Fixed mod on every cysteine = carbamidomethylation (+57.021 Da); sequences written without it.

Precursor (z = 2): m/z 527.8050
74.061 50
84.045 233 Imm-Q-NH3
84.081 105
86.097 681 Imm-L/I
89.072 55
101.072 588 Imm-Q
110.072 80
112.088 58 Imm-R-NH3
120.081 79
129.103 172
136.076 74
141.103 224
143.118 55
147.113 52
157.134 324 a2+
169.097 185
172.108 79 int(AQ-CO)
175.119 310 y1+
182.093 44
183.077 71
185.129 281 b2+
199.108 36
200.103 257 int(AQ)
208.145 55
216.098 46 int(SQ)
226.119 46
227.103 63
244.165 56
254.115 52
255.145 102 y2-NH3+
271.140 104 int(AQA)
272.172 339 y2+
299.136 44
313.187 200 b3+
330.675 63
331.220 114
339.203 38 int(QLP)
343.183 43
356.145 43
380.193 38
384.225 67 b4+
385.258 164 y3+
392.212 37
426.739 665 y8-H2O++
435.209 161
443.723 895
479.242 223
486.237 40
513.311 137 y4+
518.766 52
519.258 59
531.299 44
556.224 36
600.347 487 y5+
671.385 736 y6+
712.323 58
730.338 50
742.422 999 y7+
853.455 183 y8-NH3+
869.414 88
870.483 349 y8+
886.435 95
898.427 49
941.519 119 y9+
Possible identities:
  LAQAASQLPR, probability 99%
PTMs: none | Error: +2.2 ppm | Backbone bonds with an ion: 9 of 9

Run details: This one is from Burkholderia sp. H5.7(2011). The sample: strain: SRS-46; genome: SAMN08567954; material: cells; treatment: untreated (no uranium); dose: 0 µM uranium; time: 1 day; medium: 4 M medium with 0.04% yeast extract. The protease here was trypsin. The experiment used Q Exactive as its mass spectrometer.